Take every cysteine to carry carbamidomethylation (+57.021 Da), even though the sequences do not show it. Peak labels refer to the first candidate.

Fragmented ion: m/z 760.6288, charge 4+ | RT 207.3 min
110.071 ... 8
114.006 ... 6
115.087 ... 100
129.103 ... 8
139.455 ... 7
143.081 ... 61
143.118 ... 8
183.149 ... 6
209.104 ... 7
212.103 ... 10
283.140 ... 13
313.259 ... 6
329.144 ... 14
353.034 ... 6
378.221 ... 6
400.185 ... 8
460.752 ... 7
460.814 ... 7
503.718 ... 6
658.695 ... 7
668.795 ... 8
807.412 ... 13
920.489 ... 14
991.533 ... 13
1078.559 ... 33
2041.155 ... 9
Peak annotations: 110.07 = immonium H, 115.09 = a1, 129.10 = y1-H2O, 143.08 = b1, 209.10 = AH internal, 212.10 = PN internal, 283.14 = PNA internal, 329.14 = b3, 400.19 = b4, 460.75 = y8++, 807.41 = y7, 920.49 = y8, 991.53 = y9, 1078.56 = y10
Call: [Carbamyl]-VADALTNAVAHVDDMPNALSALSDLHAHK [tentative]

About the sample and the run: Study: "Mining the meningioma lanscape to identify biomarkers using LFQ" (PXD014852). Species of origin: Homo sapiens. Conditions of this sample: material: brain tumor tissue; clinical group: meningioma. Digestion: trypsin. Mass spectrometer: Q Exactive. Fragmentation method: HCD.